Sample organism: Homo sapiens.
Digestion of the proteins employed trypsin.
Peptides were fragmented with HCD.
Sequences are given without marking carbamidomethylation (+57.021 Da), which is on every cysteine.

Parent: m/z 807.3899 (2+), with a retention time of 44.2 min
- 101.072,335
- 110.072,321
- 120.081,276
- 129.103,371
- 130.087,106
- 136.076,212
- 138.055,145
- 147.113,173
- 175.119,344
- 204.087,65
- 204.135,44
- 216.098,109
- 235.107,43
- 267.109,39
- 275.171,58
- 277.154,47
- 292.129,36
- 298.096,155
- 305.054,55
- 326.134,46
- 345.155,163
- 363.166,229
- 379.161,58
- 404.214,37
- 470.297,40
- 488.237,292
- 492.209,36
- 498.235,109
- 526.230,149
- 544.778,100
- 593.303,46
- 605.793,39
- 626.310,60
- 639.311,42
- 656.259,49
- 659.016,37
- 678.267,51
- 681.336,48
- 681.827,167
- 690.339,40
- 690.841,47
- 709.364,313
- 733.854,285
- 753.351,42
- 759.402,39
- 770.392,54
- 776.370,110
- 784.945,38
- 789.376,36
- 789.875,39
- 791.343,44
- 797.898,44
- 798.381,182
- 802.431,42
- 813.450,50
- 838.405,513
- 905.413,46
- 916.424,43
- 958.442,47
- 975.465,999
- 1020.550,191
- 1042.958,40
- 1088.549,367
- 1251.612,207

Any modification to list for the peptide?
No, none to report.

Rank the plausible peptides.
FSQYLHENASYVR [0.99]

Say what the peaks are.
- y1, 175.119
- y6, 709.364
- y7, 838.405
- y8, 975.465
- y8++, 488.237
- y9, 1088.549
- y9++, 544.778
- y10, 1251.612
- y10++, 626.310
- y11++, 690.339
- y12++, 733.854
- b2, 235.107
- b3, 363.166
- b4, 526.230
- b5, 639.311
- b6, 776.370
- b7, 905.413
- y8-NH3, 958.442
- y11-H2O++, 681.336
- y11-NH3++, 681.827
- b3-H2O, 345.155
- a4, 498.235
- p-H2O++, 798.381
- int(SQ), 216.098
- int(HE), 267.109
- int(YL), 277.154
- int(QY), 292.129
- int(SQY), 379.161
- immonium Q, 101.072
- immonium H, 110.072
- immonium F, 120.081
- immonium Y, 136.076
- y11++ iso1, 690.841